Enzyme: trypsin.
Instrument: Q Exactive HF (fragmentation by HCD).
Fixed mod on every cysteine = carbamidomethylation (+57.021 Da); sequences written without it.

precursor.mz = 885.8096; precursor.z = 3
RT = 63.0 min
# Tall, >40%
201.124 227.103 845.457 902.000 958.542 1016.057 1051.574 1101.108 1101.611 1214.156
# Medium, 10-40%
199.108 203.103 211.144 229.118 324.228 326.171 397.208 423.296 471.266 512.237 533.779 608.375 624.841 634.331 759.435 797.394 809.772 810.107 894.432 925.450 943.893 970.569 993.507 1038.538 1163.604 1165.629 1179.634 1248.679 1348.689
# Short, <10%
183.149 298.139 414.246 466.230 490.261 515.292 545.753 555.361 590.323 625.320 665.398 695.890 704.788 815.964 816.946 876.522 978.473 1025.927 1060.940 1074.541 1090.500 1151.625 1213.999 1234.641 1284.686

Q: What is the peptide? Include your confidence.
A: VEPEVADLLGDRIPLLQYYPQAR - 0.99

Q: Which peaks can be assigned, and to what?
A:
1214.16	y21^2
1101.61	y19^2 M+1
1051.57	y18^2
227.10	int(EP)
902.00	y15^2
845.46	y14^2
1101.11	y19^2
958.54	y16^2
1016.06	y17^2
201.12	a2
810.11	y21^3 M+1
211.14	int(IP)
324.23	int(IPL)
326.17	b3
229.12	b2
199.11	int(EP-28)
1248.68	y10
797.39	y6
1165.63	y20^2
809.77	y21^3
759.44	y12^2
471.27	y4
925.45	y7
512.24	int(PEVAD)
397.21	int(PEVA)
624.84	y10^2
634.33	y5
1038.54	y8
183.15	int(IP-28)
625.32	b6
816.95	y13^2
1151.63	y9